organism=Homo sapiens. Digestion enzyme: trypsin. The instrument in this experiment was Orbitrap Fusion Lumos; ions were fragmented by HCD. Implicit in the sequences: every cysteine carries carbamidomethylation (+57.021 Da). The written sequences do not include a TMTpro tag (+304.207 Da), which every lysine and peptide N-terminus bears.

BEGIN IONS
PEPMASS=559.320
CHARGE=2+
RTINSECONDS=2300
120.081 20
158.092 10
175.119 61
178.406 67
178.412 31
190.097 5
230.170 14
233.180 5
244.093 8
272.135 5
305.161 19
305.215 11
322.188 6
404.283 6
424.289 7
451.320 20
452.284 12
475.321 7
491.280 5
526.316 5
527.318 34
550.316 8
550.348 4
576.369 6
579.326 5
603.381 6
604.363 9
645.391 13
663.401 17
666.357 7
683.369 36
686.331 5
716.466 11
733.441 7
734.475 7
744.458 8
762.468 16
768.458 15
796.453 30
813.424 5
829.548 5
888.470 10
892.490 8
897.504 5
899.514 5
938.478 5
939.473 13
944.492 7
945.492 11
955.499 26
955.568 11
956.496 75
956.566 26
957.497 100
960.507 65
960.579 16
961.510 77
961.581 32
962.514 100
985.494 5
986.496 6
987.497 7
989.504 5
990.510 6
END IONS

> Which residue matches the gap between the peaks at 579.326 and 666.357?
Gap 87.031: serine (S), residue mass 87.032.

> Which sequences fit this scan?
{"FSSGIFR": "good", "FSSGLFR": "speculative"}
The I/L forms fit the peaks equally well.

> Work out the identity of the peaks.
  120.081 imm F
  158.092 y1-NH3
  175.119 y1
  305.161 y2-NH3
  305.215 whole tag
  322.188 y2
  424.289 a1
  452.284 b1
  550.316 p-H2O^2
  579.326 y5
  666.357 y6
  683.369 b4
  768.458 a5
  796.453 b5

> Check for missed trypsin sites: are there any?
Missed sites: 0.

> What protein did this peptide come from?
Glycogen debranching enzyme (AGL, P35573), residues 1091 to 1097 (not unique: other genes encoding it, 1).

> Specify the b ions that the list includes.
b1, b4 and b5.

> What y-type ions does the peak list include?
y1, y2, y5 and y6.